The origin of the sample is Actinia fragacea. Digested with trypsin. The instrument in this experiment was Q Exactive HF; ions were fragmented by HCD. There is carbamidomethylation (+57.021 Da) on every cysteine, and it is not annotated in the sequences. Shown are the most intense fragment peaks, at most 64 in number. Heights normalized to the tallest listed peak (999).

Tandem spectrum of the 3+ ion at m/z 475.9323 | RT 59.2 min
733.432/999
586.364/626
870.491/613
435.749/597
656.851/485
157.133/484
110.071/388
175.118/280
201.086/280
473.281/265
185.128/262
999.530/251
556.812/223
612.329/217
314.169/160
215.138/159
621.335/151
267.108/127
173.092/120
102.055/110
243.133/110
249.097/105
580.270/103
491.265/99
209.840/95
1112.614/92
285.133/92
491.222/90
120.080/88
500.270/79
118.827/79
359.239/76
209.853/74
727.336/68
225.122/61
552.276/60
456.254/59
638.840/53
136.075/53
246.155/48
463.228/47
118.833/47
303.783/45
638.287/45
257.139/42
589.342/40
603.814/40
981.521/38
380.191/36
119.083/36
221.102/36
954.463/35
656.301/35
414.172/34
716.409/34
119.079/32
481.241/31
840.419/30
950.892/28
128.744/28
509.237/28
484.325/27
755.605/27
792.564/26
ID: IAELEHFLNLAR, probability 99%
Mods: none | Chemical formula: C65H104N18O18 | Precursor mass error: -1.8 ppm | Share of listed intensity explained: 86% | Order taken from the database: none
Fragment matches: 102.055 [imm(E)], 110.071 [imm(H)], 120.080 [imm(F)], 157.133 [a2], 173.092 [internal AE-CO], 175.118 [y1], 185.128 [b2], 201.086 [internal AE], 215.138 [internal EL-CO], 225.122 [internal EL-H2O], 243.133 [internal EL], 246.155 [y2], 249.097 [internal EH-H2O], 257.139 [internal HF-CO], 267.108 [internal EH], 285.133 [internal HF], 314.169 [b3], 359.239 [y3], 380.191 [internal LEH], 414.172 [internal EHF], 435.749 [y7²⁺], 456.254 [y4-NH3], 473.281 [y4], 491.265 [y8-H2O²⁺], 500.270 [y8²⁺], 556.812 [y9²⁺], 586.364 [y5], 612.329 [y10-H2O²⁺], 621.335 [y10²⁺], 656.851 [y11²⁺], 716.409 [y6-NH3], 733.432 [y6], 840.419 [b7], 870.491 [y7], 981.521 [y8-H2O], 999.530 [y8], 1112.614 [y9]